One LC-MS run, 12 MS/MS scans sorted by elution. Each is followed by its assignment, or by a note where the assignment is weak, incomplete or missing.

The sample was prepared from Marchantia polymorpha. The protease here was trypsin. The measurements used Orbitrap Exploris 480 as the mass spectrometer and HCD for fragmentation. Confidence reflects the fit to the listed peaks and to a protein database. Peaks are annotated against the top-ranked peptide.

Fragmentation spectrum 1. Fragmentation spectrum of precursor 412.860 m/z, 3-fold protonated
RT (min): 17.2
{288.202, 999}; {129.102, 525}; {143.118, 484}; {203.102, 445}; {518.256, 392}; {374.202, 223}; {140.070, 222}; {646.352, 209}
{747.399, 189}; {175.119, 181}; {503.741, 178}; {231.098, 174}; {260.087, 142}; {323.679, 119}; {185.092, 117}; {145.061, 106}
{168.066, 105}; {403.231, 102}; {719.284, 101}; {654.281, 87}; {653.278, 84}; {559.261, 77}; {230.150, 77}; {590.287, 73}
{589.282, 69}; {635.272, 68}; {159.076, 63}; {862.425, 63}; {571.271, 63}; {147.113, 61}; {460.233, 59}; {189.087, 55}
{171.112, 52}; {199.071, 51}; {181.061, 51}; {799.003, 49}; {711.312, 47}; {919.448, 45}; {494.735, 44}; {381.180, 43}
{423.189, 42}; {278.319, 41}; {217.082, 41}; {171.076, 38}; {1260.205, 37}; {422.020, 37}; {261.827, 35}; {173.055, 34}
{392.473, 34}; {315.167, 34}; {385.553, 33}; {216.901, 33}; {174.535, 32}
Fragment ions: 175.119 y1 +R, 288.202 y2 +L, 403.231 y3 +D, 518.256 y4 +D, 646.352 y5 +K, 323.679 y5(2+), 747.399 y6 +T, 374.202 y6(2+), 862.425 y7 +D, 919.448 y8 +G, 503.741 y9(2+) +S, 231.098 b2 +TE, 315.167 y5-NH3(2+), 494.735 y9-H2O(2+), 559.261 y10-H2O(2+), 203.102 a2, 145.061 internal SG, 173.055 internal GD, 189.087 internal ES-CO, 199.071 internal ES-H2O, 217.082 internal ES, 230.150 internal TK, 260.087 internal SGD
Candidates:
#1 TESGDTKDDLR: almost certain
Theoretical neutral mass: 1235.5630 Da; Neutral mass: 1235.558 Da; Specificity: one end was not made by the enzyme

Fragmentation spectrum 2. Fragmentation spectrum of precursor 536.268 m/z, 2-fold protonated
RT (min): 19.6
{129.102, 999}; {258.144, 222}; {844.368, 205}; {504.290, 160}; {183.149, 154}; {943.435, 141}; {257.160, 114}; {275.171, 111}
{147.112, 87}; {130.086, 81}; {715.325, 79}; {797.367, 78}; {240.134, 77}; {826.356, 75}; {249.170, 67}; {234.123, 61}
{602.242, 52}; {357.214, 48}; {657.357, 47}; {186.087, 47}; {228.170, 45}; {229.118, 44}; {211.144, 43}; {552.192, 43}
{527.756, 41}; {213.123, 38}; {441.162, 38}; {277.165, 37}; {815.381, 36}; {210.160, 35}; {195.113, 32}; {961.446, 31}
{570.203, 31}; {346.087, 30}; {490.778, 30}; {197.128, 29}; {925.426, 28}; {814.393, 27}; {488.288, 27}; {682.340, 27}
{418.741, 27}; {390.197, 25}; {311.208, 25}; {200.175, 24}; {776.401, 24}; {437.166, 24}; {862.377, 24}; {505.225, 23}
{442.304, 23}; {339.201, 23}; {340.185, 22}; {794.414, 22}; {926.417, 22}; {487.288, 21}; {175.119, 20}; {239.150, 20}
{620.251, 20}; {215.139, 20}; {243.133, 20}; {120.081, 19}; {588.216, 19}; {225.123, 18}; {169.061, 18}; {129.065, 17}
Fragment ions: 147.112 y1 +K, 275.171 y2 +Q, 390.197 y3 +D, 505.225 y4 +D, 602.242 y5 +D(-h2o), 715.325 y6 +I, 844.368 y7 +E, 943.435 y8 +V, 228.170 b2 +KV, 357.214 b3 +E, 682.340 b6 +ID(-h2o)D, 797.367 b7 +D, 925.426 b8 +Q, 129.102 y1-H2O, 130.086 y1-NH3, 257.160 y2-H2O, 258.144 y2-NH3, 826.356 y7-H2O, 926.417 y8-NH3, 210.160 b2-H2O, 211.144 b2-NH3, 339.201 b3-H2O, 340.185 b3-NH3, 200.175 a2, 527.756 prec-NH3(2+), 441.162 internal ID(-h2o)DD
Candidates:
#1 KVEID(-h2o)DDQK: more likely than not
Neutral mass: 1070.521 Da

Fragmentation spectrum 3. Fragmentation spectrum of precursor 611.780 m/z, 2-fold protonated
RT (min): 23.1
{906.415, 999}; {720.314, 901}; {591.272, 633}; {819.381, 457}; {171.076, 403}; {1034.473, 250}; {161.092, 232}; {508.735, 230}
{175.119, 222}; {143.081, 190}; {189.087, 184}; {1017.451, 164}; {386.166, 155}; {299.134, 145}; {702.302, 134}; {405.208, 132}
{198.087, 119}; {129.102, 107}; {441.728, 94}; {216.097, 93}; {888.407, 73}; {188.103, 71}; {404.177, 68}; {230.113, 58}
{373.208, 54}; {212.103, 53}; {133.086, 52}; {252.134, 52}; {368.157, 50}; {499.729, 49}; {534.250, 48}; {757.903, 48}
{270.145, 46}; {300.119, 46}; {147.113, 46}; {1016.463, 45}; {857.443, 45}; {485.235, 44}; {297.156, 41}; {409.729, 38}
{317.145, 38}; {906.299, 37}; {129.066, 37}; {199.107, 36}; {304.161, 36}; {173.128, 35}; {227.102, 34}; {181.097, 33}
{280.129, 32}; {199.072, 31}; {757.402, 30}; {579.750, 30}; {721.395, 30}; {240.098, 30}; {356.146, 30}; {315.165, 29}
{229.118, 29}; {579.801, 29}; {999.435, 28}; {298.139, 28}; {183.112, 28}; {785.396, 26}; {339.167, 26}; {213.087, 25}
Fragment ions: 175.119 y1 +R, 304.161 y2 +E, 405.208 y3 +T, 534.250 y4 +E, 591.272 y5 +G, 720.314 y6 +E, 819.381 y7 +V, 906.415 y8 +S, 1034.473 y9 +Q, 189.087 b2 +ST, 317.145 b3 +Q, 404.177 b4 +S, 702.302 y6-H2O, 888.407 y8-H2O, 1016.463 y9-H2O, 1017.451 y9-NH3, 508.735 y9-H2O(2+), 171.076 b2-H2O, 299.134 b3-H2O, 300.119 b3-NH3, 386.166 b4-H2O, 485.235 b5-H2O, 161.092 a2, 188.103 internal QS-CO, 198.087 internal QS-H2O, 212.103 internal TQ-H2O, 216.097 internal QS, 229.118 internal VE, 230.113 internal TQ, 297.156 internal QSV-H2O, 315.165 internal QSV
Candidates:
#1 STQSVEGETER: almost certain
Theoretical neutral mass: 1221.5473 Da; Neutral mass: 1221.545 Da; Specificity: one end was not made by the enzyme

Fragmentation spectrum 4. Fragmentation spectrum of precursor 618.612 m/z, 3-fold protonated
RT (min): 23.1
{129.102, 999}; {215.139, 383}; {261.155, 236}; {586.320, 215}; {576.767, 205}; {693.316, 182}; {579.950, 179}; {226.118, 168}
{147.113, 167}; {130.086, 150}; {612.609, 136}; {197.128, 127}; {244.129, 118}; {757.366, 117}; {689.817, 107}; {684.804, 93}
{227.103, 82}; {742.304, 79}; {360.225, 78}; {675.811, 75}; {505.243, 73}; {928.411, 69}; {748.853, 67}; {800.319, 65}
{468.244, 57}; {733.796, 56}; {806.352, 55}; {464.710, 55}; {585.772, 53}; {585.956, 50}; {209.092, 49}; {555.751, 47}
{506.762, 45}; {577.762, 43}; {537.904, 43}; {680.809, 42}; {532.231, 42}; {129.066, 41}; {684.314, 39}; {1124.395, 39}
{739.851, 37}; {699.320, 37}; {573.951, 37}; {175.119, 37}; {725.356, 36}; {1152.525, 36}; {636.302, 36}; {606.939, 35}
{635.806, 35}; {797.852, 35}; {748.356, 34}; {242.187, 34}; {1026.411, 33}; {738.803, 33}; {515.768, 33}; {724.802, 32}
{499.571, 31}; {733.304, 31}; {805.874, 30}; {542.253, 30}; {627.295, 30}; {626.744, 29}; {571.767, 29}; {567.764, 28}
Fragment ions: 147.113 y1 +K, 261.155 y2 +N, 360.225 y3 +V, 586.320 y5 +PE, 555.751 y9(2+), 742.304 y12(2+) +DEE, 806.352 y13(2+) +K, 537.904 y13(3+), 129.102 y1-H2O, 130.086 y1-NH3, 244.129 y2-NH3, 506.762 y9-H3PO4(2+), 635.806 y11-H3PO4(2+), 693.316 y12-H3PO4(2+), 733.304 y12-H2O(2+), 733.796 y12-NH3(2+), 757.366 y13-H3PO4(2+), 468.244 b4-H2O, 542.253 b9-H2O(2+), 585.772 b10-H3PO4(2+), 738.803 b12-H2O(2+), 748.356 b13-H3PO4(2+), 215.139 a2, 585.956 prec-H3PO4(3+), 612.609 prec-H2O(3+), 209.092 internal PE-H2O, 227.103 internal PE, 242.187 internal IK, 636.302 y11-H3PO4(2+) M+1
Candidates:
#1 EIKDEESRNS(ph)PEVNK: more likely than not
#2 EIKDEES(ph)RNSPEVNK: less likely
Protein match: t-SNARE coiled-coil homology domain-containing protein (AXG93_2752s1620, A0A176VTR7); Organism: Marchantia polymorpha; Neutral mass: 1852.814 Da

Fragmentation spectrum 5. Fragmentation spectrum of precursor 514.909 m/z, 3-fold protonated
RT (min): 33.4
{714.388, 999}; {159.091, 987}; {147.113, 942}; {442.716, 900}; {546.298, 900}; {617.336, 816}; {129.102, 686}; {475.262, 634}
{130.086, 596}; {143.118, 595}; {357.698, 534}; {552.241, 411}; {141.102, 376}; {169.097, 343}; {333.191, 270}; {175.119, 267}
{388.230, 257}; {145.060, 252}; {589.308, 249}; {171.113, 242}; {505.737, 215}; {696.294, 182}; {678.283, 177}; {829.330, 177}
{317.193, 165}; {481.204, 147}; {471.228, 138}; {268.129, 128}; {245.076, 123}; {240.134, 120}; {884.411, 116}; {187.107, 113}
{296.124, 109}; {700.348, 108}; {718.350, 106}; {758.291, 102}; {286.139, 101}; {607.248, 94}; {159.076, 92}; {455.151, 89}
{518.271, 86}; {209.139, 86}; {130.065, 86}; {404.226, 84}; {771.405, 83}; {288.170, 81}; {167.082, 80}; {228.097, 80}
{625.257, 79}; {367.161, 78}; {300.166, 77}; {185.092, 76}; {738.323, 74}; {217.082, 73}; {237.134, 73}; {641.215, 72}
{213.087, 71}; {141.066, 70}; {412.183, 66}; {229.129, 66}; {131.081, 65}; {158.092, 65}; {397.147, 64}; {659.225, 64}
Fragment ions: 175.119 y1 +R, 317.193 y3 +AA, 388.230 y4 +A, 475.262 y5 +S, 546.298 y6 +A, 617.336 y7 +A, 714.388 y8 +P, 357.698 y8(2+), 171.113 b2 +AV, 286.139 b3 +D, 758.291 b9, 829.330 b10 +A, 158.092 y1-NH3, 229.129 y2-NH3, 300.166 y3-NH3, 268.129 b3-H2O, 143.118 a2, 131.081 internal AS-CO, 141.066 internal AS-H2O, 141.102 internal AP-CO, 159.076 internal AS, 169.097 internal AP, 217.082 internal DE-CO, 240.134 internal APA, 245.076 internal DE
Candidates:
#1 AVDEN(deam)GGGGAPAASAAAR: highly likely
Theoretical neutral mass: 1541.7070 Da; Protein match: non-specific serine/threonine protein kinase (AXG93_3444s1000, A0A176VZE2); Organism: Marchantia polymorpha; Neutral mass: 1541.705 Da

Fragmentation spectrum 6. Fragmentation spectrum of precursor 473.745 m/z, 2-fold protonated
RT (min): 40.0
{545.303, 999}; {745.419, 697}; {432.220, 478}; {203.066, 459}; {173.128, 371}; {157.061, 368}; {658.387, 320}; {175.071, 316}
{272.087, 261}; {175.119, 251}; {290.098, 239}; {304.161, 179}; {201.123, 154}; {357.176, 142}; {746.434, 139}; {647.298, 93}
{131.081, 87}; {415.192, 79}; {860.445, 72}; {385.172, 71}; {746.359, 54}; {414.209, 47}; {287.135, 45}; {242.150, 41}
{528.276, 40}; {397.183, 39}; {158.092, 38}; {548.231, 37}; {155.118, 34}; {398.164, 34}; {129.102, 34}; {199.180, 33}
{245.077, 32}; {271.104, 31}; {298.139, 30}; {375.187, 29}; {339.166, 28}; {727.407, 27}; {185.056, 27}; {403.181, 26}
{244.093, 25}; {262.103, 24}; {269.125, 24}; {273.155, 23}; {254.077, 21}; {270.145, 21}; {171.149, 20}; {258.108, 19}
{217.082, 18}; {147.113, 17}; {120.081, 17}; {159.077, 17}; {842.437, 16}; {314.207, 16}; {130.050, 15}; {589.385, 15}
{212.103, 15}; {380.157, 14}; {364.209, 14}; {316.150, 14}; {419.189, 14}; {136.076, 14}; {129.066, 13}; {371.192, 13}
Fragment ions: 175.119 y1 +R, 304.161 y2 +E, 419.189 y3 +D, 548.231 y4 +E, 647.298 y5 +V, 201.123 b2 +SL, 158.092 y1-NH3, 287.135 y2-NH3, 173.128 a2
Candidates:
#1 SLVVEDER: highly likely
Theoretical neutral mass: 945.4767 Da; Neutral mass: 945.475 Da; Specificity: one end was not made by the enzyme

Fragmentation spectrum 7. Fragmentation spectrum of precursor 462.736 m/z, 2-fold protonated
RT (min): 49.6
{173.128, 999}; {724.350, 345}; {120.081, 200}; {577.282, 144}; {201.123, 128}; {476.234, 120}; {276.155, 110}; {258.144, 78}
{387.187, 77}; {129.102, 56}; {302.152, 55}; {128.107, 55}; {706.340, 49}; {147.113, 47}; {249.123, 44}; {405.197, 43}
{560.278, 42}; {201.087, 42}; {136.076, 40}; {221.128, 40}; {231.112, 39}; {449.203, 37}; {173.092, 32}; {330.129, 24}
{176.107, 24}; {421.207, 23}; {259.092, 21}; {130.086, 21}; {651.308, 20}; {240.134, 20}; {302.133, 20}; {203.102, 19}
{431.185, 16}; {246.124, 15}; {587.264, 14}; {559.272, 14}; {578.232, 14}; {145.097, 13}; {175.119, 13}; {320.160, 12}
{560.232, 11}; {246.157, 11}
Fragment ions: 147.113 y1 +K, 276.155 y2 +E, 405.197 y3 +E, 476.234 y4 +A, 577.282 y5 +T, 724.350 y6 +F, 201.123 b2 +SI, 129.102 y1-H2O, 130.086 y1-NH3, 258.144 y2-H2O, 387.187 y3-H2O, 559.272 y5-H2O, 706.340 y6-H2O, 173.128 a2, 145.097 internal TA-CO, 173.092 internal TA, 201.087 internal AE, 221.128 internal FT-CO, 231.112 internal FT-H2O, 249.123 internal FT, 259.092 internal EE, 302.133 internal TAE, 302.152 internal FTA-H2O, 320.160 internal FTA, 330.129 internal AEE, 449.203 internal FTAE, 120.081 Imm-F
Candidates:
#1 SIFTAEEK: almost certain
Theoretical neutral mass: 923.4600 Da; Neutral mass: 923.457 Da; Specificity: one end was not made by the enzyme

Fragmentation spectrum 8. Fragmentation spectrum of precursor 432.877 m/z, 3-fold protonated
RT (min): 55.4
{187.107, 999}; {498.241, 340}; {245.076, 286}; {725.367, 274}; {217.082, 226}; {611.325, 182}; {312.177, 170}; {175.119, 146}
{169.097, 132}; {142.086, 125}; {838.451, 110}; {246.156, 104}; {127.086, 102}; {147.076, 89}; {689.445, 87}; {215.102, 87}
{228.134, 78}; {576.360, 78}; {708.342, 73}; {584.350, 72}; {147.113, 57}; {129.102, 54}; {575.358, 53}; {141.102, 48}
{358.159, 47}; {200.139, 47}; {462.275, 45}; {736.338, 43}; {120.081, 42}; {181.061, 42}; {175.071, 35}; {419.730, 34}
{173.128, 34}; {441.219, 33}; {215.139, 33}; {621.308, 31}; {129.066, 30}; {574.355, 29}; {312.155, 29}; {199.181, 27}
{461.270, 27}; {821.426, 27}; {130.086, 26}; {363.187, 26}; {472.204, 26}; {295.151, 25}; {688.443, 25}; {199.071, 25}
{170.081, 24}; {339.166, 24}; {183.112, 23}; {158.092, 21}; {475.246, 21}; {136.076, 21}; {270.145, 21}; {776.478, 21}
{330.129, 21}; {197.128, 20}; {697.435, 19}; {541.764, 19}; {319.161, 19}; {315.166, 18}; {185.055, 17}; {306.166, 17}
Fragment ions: 175.119 y1 +R, 312.177 y2 +H, 441.219 y3 +E, 498.241 y4 +G, 611.325 y5 +L, 306.166 y5(2+), 725.367 y6 +N, 363.187 y6(2+), 838.451 y7 +L, 419.730 y7(2+), 541.764 y9(2+) +DE, 215.102 b2 +DV, 330.129 b3 +D, 158.092 y1-NH3, 295.151 y2-NH3, 708.342 y6-NH3, 821.426 y7-NH3, 475.246 y8-H2O(2+), 187.107 a2, 200.139 internal LN-CO, 217.082 internal DE-CO, 228.134 internal LN, 245.076 internal DE, 358.159 internal DEL, 472.204 internal DELN
Candidates:
#1 DVDELNLGEHR: almost certain
Theoretical neutral mass: 1295.6106 Da; Protein match: LysM domain-containing protein (AXG93_4448s1050, A0A176VD03); Organism: Marchantia polymorpha; Neutral mass: 1295.609 Da; Specificity: one end was not made by the enzyme

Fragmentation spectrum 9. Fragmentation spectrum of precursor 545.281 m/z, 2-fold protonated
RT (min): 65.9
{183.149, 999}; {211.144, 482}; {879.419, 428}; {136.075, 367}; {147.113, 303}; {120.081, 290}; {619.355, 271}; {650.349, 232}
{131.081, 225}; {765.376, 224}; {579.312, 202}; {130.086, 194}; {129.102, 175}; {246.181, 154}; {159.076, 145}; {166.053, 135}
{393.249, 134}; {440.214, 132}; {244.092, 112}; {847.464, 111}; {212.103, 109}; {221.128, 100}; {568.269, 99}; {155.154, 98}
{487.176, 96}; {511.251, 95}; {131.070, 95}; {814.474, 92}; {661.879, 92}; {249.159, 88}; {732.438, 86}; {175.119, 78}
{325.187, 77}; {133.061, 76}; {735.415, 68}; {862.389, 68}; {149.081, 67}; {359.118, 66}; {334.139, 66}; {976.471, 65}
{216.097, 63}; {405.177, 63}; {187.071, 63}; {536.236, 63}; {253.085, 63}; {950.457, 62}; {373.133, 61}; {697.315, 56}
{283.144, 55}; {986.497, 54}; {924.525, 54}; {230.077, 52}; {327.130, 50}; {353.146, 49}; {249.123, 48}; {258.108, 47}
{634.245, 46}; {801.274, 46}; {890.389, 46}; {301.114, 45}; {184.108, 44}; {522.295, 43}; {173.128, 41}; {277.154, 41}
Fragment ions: 147.113 y1 +K, 246.181 y2 +V, 393.249 y3 +F, 522.295 y4 +E, 579.312 y5 +G, 650.349 y6 +A, 765.376 y7 +D, 879.419 y8 +N, 950.457 y9 +A, 211.144 b2 +(+26)-LA, 325.187 b3 +N, 440.214 b4 +D, 511.251 b5 +A, 568.269 b6 +G, 697.315 b7 +E, 129.102 y1-H2O, 130.086 y1-NH3, 862.389 y8-NH3, 183.149 a2, 159.076 internal DA-CO, 187.071 internal DA, 230.077 internal ND, 244.092 internal DAG, 258.108 internal AGE, 301.114 internal AND, 334.139 internal GEF, 373.133 internal DAGE, 405.177 internal AGEF, 120.081 Imm-F
Candidates:
#1 (+26)-LANDAGEFVK: highly likely
Theoretical neutral mass: 1088.5502 Da; Protein match: Biotin carboxylase (AXG93_669s1170, A0A176W9Z8); Organism: Marchantia polymorpha; Neutral mass: 1088.547 Da

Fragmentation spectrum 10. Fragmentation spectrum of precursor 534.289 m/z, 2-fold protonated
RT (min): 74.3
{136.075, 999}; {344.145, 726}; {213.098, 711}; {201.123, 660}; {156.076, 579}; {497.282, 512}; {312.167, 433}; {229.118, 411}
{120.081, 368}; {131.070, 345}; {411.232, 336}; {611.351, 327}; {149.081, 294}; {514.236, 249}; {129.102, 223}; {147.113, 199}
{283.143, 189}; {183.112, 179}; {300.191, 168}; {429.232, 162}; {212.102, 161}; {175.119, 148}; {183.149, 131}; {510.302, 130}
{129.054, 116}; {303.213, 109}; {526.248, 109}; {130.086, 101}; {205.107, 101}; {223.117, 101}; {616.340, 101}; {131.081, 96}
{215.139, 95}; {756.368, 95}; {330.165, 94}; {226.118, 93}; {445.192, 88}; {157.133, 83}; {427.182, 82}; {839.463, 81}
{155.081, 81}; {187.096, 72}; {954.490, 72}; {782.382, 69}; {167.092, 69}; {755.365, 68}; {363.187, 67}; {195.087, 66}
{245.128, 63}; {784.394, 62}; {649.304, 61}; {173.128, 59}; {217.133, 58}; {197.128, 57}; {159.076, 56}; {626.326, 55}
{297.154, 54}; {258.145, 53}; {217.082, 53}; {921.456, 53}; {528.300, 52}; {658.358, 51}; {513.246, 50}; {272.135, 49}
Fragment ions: 156.076 y1 +H, 213.098 y2 +G, 312.167 y3 +V, 411.232 y4 +V, 510.302 y5 +V, 611.351 y6 +T, 839.463 y8 +DI, 954.490 y9 +D, 229.118 b2 +LD, 344.145 b3 +D, 195.087 y2-H2O, 201.123 a2, 300.191 internal TVV, 330.165 internal DIT, 429.232 internal DITV, 445.192 internal DDIT
Candidates:
#1 LDDITVVVGH: almost certain
Theoretical neutral mass: 1066.5659 Da; Neutral mass: 1066.563 Da; Specificity: one end was not made by the enzyme

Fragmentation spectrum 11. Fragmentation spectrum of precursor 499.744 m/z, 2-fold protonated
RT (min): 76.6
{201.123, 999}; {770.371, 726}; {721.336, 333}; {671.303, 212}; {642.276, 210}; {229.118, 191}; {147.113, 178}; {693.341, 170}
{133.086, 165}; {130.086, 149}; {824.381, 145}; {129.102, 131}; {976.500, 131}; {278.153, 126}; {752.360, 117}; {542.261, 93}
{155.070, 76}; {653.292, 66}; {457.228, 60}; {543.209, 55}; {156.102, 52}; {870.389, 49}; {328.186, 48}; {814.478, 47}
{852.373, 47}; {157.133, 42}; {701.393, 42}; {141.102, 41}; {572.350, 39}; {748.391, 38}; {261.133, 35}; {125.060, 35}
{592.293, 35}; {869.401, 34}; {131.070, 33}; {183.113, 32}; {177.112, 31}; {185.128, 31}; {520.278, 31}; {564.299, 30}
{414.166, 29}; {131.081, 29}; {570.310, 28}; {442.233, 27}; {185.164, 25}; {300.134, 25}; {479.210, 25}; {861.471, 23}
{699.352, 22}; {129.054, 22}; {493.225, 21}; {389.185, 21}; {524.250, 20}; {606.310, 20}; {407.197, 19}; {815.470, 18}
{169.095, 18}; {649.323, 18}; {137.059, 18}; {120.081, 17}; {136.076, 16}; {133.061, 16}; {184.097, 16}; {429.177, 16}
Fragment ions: 147.113 y1 +K, 278.153 y2 +M, 429.177 y3 +E(na), 542.261 y4 +L, 671.303 y5 +E, 770.371 y6 +V, 442.233 y7(2+) +I, 229.118 b2 +DI, 328.186 b3 +V, 457.228 b4 +E, 570.310 b5 +L, 721.336 b6 +E(na), 852.373 b7 +M, 129.102 y1-H2O, 130.086 y1-NH3, 524.250 y4-H2O, 653.292 y5-H2O, 752.360 y6-H2O, 201.123 a2, 693.341 a6, 824.381 a7, 493.225 internal VELE(na)
Candidates:
#1 DIVELEMK with a sodium ion in place of a proton (+21.982 Da); the site is not settled: highly likely
Protein match: Biotin carboxyl carrier protein of acetyl-CoA carboxylase (AXG93_3932s1090, A0A176VKB0); Organism: Marchantia polymorpha; Neutral mass: 997.473 Da

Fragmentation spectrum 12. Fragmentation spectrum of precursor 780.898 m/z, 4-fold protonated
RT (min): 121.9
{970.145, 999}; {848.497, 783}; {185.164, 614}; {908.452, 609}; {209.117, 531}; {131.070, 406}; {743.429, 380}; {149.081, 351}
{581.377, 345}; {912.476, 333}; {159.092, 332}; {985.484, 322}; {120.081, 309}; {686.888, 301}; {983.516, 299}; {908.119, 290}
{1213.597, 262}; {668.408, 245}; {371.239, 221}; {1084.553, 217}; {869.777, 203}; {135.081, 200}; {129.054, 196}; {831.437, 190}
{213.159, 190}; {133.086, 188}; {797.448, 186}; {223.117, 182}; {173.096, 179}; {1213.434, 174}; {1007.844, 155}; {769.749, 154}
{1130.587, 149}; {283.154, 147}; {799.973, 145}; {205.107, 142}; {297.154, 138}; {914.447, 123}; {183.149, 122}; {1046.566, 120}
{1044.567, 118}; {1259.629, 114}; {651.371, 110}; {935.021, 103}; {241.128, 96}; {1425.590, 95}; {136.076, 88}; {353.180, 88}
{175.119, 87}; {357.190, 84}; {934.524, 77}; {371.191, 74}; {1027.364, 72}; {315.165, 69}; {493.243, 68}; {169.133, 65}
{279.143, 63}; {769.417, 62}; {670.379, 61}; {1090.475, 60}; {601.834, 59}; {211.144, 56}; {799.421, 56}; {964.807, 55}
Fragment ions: none made
Candidates: unidentified
Neutral mass: 3119.563 Da